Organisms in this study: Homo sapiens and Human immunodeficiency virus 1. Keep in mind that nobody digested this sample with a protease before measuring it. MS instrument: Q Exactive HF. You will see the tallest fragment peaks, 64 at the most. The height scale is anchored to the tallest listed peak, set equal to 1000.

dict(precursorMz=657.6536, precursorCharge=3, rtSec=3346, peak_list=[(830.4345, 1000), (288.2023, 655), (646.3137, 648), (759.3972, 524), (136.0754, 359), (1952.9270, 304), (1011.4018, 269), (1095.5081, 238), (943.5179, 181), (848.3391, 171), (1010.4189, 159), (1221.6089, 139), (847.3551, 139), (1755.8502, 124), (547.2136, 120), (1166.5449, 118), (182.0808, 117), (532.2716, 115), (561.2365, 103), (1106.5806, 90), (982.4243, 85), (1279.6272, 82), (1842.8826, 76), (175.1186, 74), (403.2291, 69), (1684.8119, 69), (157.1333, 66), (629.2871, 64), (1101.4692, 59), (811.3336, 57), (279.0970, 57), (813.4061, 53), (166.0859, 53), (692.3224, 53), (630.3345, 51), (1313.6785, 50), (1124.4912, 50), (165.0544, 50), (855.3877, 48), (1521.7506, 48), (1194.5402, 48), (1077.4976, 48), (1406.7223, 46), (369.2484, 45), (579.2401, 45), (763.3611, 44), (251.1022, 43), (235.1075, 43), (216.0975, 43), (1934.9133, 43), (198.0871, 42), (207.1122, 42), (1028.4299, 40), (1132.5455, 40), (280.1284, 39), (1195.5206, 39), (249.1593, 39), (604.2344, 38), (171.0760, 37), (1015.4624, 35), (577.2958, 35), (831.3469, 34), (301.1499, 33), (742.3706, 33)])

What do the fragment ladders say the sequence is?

Given a precursor m/z of 657.6536 and a charge of 3+, the neutral mass equals 1969.939 Da.

From a start of water plus a proton (19.018), the y ions read from the C-terminal end:
y1 175.1186: +156.1008 = R
y2 288.2023: +113.0837 = L/I
y3 403.2291: +115.0268 = D
y4 532.2716: +129.0425 = E
y5 646.3137: +114.0421 = N
y6 759.3972: +113.0835 = L/I
y7 830.4345: +71.0373 = A
y8 943.5179: +113.0834 = L/I
y9 1106.5806: +163.0627 = Y
y10 1221.6089: +115.0283 = D
y12 1406.7223: +185.1134 = a gap that fits G + K (order open)
y13 1521.7506: +115.0283 = D
y14 1684.8119: +163.0613 = Y
y15 1755.8502: +71.0383 = A
y16 1842.8826: +87.0324 = S
Whole peptide (MH+) minus the last y ion: 128.06 = Q

b ladder as read from the N-terminus, with a proton (1.007) as the base:
b2 216.0975: +215.0902 = a gap that fits N + T, or Q + S (order open)
b(n) 1028.4299: +812.3324 = a gap, not read here

Reading, N- to C-terminus: QSAYD<185.1134>DYLALNEDLR (unresolved stretches are given as masses). Leu and Ile weigh the same, so both are written L.

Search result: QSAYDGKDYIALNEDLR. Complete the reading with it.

185.1134 Da is GK, whose residues add up to 185.116.
Whole peptide: calculated 1969.938 Da, measured 1969.939.

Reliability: high
Fragment ions: 175.12: y1 | 288.20: y2 | 403.23: y3 | 532.27: y4 | 646.31: y5 | 759.40: y6 | 830.43: y7 | 943.52: y8 | 1106.58: y9 | 1221.61: y10 | 1406.72: y12 | 1521.75: y13 | 1684.81: y14 | 1755.85: y15 | 1842.88: y16 | 216.10: b2 | 1028.43: b9 | 629.29: y5-NH3 | 742.37: y6-NH3 | 813.41: y7-NH3 | 198.09: b2-H2O | 547.21: b5-H2O | 604.23: b6-H2O | 847.36: b8-H2O | 848.34: b8-NH3 | 1010.42: b9-H2O | 1011.40: b9-NH3 | 1124.49: b10-NH3 | 1194.54: b11-H2O | 1195.52: b11-NH3 | 207.11: int AY-CO | 235.11: int AY | 251.10: int YD-CO | 279.10: int YD | 301.15: int DGK | 136.08: Imm-Y